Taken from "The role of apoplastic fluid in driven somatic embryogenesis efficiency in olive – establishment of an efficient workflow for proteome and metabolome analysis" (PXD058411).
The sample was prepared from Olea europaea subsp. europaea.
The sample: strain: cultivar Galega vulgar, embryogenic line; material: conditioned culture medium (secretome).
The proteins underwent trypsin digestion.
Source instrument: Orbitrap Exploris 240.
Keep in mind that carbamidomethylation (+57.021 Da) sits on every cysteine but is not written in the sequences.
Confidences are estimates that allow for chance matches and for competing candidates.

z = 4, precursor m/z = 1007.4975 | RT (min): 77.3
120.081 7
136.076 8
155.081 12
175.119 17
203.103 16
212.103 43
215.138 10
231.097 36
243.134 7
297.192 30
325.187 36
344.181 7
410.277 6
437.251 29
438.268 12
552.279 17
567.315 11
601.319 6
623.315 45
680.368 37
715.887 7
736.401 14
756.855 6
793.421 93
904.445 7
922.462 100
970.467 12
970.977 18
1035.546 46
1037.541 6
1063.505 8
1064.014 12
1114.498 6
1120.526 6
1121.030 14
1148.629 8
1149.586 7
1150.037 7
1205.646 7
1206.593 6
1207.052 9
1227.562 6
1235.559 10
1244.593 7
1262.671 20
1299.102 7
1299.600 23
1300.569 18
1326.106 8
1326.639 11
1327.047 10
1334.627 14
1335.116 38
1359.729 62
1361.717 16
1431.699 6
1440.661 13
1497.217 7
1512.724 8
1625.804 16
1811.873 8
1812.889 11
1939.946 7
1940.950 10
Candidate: TEITGVLYHEMTHIWQWN[+0.9840]GNGQAPGGLIEGIADYVR 75%; alternatively TEITGVLYHEMTHIWQWNGN[+0.9840]GQAPGGLIEGIADYVR 20%
Peak annotations for the first candidate: 136.076 [imm. Y], 155.081 [int(PG)], 175.119 [y1], 203.103 [a2], 212.103 [int(PGG)], 215.138 [int(IT)], 231.097 [b2], 243.134 [int(EI)], 325.187 [int(PGGL)], 344.181 [b3], 437.251 [y3], 438.268 [int(PGGLI)], 552.279 [y4], 567.315 [int(PGGLIE)], 601.319 [b6], 623.315 [y5], 680.368 [y13(2+)], 715.887 [y14(2+)], 736.401 [y6], 756.855 [b13(2+)], 793.421 [y7], 904.445 [y8-18], 922.462 [y8], 970.467 [b16(2+)], 970.977 [b16(2+)+i], 1035.546 [y9], 1063.505 [b17(2+)], 1064.014 [b17(2+)+i], 1121.030 [b18(2+)], 1148.629 [y10], 1205.646 [y11], 1262.671 [y12], 1299.102 [b22(2+)], 1326.106 [b23-17(2+)], 1326.639 [y24(2+)], 1334.627 [b23(2+)], 1359.729 [y13], 1512.724 [b13], 1625.804 [b14], 1811.873 [b15], 1812.889 [b15+i], 1939.946 [b16], 1940.950 [b16+i]